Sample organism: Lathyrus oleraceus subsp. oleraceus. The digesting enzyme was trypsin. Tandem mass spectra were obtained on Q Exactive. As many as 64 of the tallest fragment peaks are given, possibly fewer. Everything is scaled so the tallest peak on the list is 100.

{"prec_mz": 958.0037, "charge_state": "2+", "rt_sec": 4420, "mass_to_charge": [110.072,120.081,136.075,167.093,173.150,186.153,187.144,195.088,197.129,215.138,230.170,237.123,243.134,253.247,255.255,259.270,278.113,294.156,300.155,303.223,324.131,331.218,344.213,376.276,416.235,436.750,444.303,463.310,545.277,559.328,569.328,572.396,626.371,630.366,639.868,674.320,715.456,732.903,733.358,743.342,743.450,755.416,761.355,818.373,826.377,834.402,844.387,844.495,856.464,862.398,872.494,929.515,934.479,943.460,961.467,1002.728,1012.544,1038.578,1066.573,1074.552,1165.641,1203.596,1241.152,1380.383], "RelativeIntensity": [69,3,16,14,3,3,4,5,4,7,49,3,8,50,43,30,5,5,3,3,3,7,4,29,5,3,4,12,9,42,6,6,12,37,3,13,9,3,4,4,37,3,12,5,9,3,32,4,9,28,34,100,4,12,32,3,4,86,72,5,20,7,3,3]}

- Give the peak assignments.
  {"331.218": "b1", "444.303": "b2", "559.328": "b3", "630.366": "b4", "743.450": "b5", "872.494": "b6", "929.515": "b7", "1066.573": "b8", "1165.641": "b9", "639.868": "b10²⁺", "732.903": "b12²⁺", "303.223": "a1", "715.456": "a5", "844.495": "a6", "1038.578": "a8", "167.093": "internal GH-CO", "187.144": "internal TL-CO", "195.088": "internal GH", "197.129": "internal TL-H2O", "215.138": "internal TL", "243.134": "internal IE", "294.156": "internal GHV", "300.155": "internal LDA", "324.131": "internal EGH", "110.072": "immonium H", "230.170": "intact tag"}

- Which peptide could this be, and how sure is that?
  [+229.1629]-TLDAIEGHVLGESTLM
Posterior probability: 99%

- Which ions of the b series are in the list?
  b1, b2, b3, b4, b5, b6, b7, b8, b9, b10 and b12.